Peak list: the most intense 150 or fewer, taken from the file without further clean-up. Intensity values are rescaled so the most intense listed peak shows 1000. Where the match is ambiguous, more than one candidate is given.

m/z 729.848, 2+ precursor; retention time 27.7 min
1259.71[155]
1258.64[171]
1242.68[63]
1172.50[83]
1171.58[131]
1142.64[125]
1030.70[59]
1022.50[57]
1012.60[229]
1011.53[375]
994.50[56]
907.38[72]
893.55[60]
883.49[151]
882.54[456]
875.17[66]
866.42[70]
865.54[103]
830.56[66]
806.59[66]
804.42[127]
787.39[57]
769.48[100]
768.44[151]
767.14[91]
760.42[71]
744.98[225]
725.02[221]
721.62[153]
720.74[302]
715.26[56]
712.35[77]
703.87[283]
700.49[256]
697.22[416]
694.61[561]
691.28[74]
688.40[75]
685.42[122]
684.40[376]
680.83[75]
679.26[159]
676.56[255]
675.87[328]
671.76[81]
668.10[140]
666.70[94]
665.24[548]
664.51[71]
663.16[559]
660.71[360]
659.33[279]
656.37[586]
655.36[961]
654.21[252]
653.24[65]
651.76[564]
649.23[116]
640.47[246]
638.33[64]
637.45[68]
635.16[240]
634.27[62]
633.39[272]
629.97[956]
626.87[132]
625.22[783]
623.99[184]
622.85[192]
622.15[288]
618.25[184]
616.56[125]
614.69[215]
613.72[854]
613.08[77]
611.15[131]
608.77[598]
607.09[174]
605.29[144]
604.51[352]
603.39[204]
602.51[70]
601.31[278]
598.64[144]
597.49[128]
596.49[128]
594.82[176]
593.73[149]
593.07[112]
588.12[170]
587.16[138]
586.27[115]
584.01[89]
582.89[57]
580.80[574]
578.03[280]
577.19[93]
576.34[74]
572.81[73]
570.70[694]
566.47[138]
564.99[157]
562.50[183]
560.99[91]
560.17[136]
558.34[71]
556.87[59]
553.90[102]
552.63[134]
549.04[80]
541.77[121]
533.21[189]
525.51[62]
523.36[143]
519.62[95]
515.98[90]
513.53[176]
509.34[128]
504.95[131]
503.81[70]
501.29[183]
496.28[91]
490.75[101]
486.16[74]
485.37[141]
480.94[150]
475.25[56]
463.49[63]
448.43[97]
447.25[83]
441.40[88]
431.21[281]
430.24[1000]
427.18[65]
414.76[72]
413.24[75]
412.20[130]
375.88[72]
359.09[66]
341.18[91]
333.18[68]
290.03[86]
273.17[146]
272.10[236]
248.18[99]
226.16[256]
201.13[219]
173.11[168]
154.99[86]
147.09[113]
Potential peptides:
#1 AESC(+57.02)ENLPKPGEK (confident)
Modified residues: carbamidomethylation on C4
Calculated mass: 1457.6820 Da
Cleavages seen: 11 of 12
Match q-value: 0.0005
Precursor neutral mass: 1457.681 Da
Labelled peaks:
147.09 y1
333.18 y3
430.24 y4
558.34 y5
655.36 y6
768.44 y7
882.54 y8
1011.53 y9
1171.58 y10
1258.64 y11
629.97 y11²⁺
694.61 y12²⁺
201.13 b2
577.19 b5
691.28 b6
804.42 b7
412.20 y4-H2O
637.45 y6-H2O
994.50 y9-NH3
787.39 b7-NH3
173.11 a2
720.74 prec-H2O²⁺
431.21 y4 13C
883.49 y8 13C
1012.60 y9 13C
1172.50 y10 13C
1259.71 y11 13C

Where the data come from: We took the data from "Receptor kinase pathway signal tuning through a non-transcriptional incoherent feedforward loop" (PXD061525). Organism of origin: Arabidopsis thaliana. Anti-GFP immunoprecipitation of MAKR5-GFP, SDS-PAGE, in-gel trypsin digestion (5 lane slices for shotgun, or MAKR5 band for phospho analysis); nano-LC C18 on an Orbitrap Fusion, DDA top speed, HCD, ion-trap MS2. Recorded for this sample: treatment: CLE45 peptide; material: roots; dose: 20 nM; time: 3 h treatment; extract: anti-GFP immunoprecipitate, gel lane 15-250 kDa. The digest was prepared with trypsin. Acquisition instrument: Orbitrap Fusion. Fragment tolerance: 0.5 m/z.